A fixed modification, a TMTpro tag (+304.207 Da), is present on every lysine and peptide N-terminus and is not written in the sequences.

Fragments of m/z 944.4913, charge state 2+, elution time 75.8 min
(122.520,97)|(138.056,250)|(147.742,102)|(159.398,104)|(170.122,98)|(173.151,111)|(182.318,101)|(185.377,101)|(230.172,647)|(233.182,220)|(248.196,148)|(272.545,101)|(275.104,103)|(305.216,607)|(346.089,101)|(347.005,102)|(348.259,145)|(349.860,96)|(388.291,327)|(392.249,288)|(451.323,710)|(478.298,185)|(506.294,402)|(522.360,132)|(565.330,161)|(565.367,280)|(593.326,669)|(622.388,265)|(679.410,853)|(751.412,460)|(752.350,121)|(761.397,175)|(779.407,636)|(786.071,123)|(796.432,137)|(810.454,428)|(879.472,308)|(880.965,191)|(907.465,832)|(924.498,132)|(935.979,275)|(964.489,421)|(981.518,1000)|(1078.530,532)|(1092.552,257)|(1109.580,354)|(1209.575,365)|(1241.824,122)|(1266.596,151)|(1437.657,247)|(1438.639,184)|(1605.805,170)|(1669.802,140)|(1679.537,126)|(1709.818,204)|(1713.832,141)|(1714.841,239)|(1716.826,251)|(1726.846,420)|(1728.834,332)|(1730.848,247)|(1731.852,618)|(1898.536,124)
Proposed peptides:
1. SNSWQGNMGGNK (almost certain, 99%)
PTMs: only the fixed ones
Precursor mass error: +6.7 ppm
Explained intensity: 61%
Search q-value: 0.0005
Organism: Mus musculus
Precursor neutral mass: 1886.968 Da
Fragment assignments: [(451.323, "y(1)"), (565.367, "y(2)"), (622.388, "y(3)"), (679.410, "y(4)"), (810.454, "y(5)"), (924.498, "y(6)"), (981.518, "y(7)"), (1109.580, "y(8)"), (392.249, "b(1)"), (506.294, "b(2)"), (593.326, "b(3)"), (779.407, "b(4)"), (907.465, "b(5)"), (964.489, "b(6)"), (1078.530, "b(7)"), (1209.575, "b(8)"), (1266.596, "b(9)"), (1437.657, "b(11)"), (1092.552, "y(8)-NH3"), (761.397, "b(4)-H2O"), (478.298, "a(2)"), (565.330, "a(3)"), (751.412, "a(4)"), (879.472, "a(5)"), (935.979, "precursor-NH3^2"), (305.216, "tag ion")]

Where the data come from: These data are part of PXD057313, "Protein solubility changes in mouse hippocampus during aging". The sample analysed here came from Mus musculus. Hippocampal tissue fractions run on short gels, in-gel trypsin digestion, TMT18-plex labelling, pooled, basic pH RP fractionation, nano C18 90 min gradient LC-MS/MS on Orbitrap Exploris 480, data-dependent HCD. Sample conditions: run type: fraction series; material: hippocampus; fraction: 6. The sample was digested using trypsin. Acquired on Orbitrap Exploris 480 with HCD.